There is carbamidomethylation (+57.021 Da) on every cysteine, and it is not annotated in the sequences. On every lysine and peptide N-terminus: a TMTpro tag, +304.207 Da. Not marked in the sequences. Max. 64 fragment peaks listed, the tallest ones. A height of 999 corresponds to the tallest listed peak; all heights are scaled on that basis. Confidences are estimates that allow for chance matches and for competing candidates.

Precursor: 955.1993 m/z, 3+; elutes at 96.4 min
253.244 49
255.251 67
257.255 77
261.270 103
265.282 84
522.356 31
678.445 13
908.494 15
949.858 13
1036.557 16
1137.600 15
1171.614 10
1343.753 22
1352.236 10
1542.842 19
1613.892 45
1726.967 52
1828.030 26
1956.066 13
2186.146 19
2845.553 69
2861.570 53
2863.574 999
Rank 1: RVPVVTQGSDAQALTQDDGVAK
P(correct): 90%
Mods: only the fixed ones; Precursor error: +2.2 ppm; Matched intensity: 71%; Backbone bonds with an ion: 8 of 21; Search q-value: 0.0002; Observed mass: 2862.576 Da
Peak identities:
522.356,y2
678.445,y4
908.494,y6
1036.557,y7
1137.600,y8
1171.614,b20^2
1343.753,b10
1542.842,b12
1613.892,b13
1726.967,b14
1828.030,b15
1956.066,b16
2186.146,b18
2863.574,prec

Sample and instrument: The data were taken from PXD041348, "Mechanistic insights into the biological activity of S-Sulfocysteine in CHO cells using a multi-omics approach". The biological material was derived from Cricetulus griseus. Experimental condition: run type: fraction series; strain: CHO-K1 GS; material: cells; extract: tryptic peptides, high pH reversed-phase fraction; fraction: fraction 2. Enzyme used for proteolysis: trypsin. Measurements were performed with timsTOF Pro as the instrument.